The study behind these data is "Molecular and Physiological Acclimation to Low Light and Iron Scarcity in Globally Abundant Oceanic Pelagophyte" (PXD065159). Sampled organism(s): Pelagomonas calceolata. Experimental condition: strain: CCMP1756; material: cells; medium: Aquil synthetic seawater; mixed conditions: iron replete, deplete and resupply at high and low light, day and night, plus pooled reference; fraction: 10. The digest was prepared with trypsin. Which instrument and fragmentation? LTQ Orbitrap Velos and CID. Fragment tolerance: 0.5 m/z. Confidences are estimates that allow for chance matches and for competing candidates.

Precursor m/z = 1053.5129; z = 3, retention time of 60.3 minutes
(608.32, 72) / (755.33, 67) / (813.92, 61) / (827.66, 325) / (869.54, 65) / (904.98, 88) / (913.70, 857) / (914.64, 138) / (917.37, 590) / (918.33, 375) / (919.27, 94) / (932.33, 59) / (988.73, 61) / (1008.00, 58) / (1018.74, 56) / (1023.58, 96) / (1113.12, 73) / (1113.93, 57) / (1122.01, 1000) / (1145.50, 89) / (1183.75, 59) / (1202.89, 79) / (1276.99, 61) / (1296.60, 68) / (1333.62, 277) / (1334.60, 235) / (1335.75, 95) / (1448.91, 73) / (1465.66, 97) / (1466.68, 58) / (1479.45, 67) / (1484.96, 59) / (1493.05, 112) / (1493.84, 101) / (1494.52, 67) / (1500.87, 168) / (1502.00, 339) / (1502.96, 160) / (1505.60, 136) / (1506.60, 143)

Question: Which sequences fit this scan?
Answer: [+229.1629]-NTYFNGEQLK[+229.1629]GDTSLDYSANFC[+57.0215]R
Match confidence: 99%
Also possible: none in contention

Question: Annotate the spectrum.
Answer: b3 608.32, b4 755.33, b10++ 827.66, b5 869.54, b12++ 913.70, y7 917.37, y7 M+1 918.33, y15++ 988.73, b14++ 1008.00, b16++ 1122.01, y9 1145.50, b8 1183.75, b9 1296.60, y11 1333.62, y11 M+1 1334.60, b22++ 1493.05, y13 1505.60, y13 M+1 1506.60

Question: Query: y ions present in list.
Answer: y7, y9, y11, y13 and y15.